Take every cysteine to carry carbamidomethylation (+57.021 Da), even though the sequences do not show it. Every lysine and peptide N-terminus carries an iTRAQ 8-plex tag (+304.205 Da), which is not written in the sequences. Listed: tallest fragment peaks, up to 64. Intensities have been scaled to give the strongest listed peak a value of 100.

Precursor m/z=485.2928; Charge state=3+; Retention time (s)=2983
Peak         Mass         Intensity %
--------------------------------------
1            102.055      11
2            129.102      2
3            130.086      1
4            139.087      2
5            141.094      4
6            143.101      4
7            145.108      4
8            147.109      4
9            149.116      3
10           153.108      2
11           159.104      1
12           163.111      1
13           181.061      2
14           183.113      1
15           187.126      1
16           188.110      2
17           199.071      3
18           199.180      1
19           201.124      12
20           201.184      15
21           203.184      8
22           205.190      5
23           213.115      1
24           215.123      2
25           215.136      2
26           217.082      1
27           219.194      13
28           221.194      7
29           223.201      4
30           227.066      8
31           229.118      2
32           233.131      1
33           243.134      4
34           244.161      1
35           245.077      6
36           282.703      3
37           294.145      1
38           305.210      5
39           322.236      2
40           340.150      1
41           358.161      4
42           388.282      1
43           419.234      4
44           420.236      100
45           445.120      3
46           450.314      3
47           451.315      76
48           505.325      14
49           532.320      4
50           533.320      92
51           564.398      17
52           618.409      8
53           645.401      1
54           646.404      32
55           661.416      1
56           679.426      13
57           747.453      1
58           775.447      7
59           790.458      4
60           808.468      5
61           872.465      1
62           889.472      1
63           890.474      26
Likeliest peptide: DLLEDLK
Match probability: 0.95
Other candidates: DLIEDLK (prob. 0.05)
Mass alone cannot separate the I and L versions.
PTMs: only the fixed ones; Calculated monoisotopic mass: 1452.8649 Da
Peak assignments, taking the likeliest candidate:
| m/z | ion |
|---|---|
| 102.055 | imm(E) |
| 201.124 | internal DL-CO |
| 215.136 | internal LE-CO |
| 217.082 | internal ED-CO |
| 227.066 | internal ED-H2O |
| 229.118 | internal DL |
| 243.134 | internal LE |
| 245.077 | internal ED |
| 282.703 | y2++ |
| 305.210 | cleaved tag |
| 340.150 | internal LED-H2O |
| 358.161 | internal LED |
| 420.236 | b1 |
| 451.315 | y1 |
| 505.325 | a2 |
| 533.320 | b2 |
| 564.398 | y2 |
| 618.409 | a3 |
| 646.404 | b3 |
| 661.416 | y3-H2O |
| 679.426 | y3 |
| 747.453 | a4 |
| 775.447 | b4 |
| 790.458 | y4-H2O |
| 808.468 | y4 |
| 872.465 | b5-H2O |
| 890.474 | b5 |

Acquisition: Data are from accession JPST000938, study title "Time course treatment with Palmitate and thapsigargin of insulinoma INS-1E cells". The sample under study is from Rattus rattus. Protease used: trypsin. Measured on LTQ Orbitrap Velos (HCD).